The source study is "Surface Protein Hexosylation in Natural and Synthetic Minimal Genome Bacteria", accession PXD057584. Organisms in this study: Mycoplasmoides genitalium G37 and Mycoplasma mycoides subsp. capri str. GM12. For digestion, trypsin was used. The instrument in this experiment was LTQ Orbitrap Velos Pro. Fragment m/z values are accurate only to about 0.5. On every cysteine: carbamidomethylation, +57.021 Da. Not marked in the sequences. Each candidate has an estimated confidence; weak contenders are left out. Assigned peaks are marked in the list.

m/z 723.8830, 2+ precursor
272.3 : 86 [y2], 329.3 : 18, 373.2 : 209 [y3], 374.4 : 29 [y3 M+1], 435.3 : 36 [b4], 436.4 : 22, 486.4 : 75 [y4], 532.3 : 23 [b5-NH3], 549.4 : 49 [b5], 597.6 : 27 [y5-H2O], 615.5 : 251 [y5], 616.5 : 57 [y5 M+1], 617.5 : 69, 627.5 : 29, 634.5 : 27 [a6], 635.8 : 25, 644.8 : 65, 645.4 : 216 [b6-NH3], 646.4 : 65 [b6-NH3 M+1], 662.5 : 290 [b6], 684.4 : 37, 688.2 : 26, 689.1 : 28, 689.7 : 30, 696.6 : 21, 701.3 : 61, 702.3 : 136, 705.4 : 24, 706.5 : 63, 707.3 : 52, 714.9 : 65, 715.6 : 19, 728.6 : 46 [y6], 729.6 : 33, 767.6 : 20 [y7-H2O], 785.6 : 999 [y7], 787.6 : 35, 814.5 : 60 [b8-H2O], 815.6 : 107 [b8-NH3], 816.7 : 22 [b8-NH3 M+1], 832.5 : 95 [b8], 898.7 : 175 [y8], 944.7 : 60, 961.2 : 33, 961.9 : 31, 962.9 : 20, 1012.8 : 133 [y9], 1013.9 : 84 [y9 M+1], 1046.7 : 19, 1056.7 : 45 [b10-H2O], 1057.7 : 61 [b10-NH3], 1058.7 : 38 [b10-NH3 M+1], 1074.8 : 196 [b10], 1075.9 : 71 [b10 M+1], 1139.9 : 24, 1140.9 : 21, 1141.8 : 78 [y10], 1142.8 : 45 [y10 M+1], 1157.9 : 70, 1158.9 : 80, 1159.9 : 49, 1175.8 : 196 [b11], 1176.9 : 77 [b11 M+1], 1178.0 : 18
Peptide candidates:
1. TGFENIGLELTPR, 0.99
PTMs: none | Matched intensity: 76% | Backbone bonds with an ion: 9 of 12 | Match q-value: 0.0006 | Neutral mass: 1445.751 Da | Termini: one end was not made by the enzyme | Order taken from the database: T1-F3, P12-R13